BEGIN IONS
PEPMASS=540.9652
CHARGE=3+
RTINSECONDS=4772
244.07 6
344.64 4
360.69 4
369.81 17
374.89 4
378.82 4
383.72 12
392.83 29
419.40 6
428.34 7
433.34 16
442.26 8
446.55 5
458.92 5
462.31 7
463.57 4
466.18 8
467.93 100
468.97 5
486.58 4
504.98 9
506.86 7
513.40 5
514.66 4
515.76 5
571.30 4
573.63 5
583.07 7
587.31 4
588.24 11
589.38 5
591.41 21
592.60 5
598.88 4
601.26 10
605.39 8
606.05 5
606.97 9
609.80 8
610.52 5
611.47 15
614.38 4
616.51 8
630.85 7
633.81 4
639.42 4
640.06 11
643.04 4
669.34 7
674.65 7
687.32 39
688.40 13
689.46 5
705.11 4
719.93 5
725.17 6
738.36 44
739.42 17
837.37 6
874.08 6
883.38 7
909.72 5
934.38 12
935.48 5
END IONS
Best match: DGTSKVVPVFETITK
Confidence: very high, 99%
Other contenders: none
Modifications: none; Chemical formula: C73H121N17O24; Theoretical neutral mass: 1619.8770 Da; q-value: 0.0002; Precursor neutral mass: 1619.874 Da; Stretches of unproven order: D1-V6, T12-K15
Peak labels:
462.31	y4+
591.41	y5+
738.36	y6+
369.81	y6++
837.37	y7+
419.40	y7++
934.38	y8+
467.93	y8++
588.24	b6+
392.83	b8++
883.38	b9+
442.26	b9++
515.76	b10++
669.34	b7-H2O+
383.72	b8-H2O++
433.34	b9-H2O++
687.32	b7+ or b13++
589.38	b6+ iso1
592.60	y5+ iso1
739.42	y6+ iso1
935.48	y8+ iso1

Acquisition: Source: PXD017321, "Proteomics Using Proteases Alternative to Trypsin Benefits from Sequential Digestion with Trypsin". Material from Schizosaccharomyces pombe OY26 was analysed. For these measurements the instrument was LTQ Orbitrap Elite and fragmentation was done by CID. The fragment scans are low resolution (about ±0.5 m/z).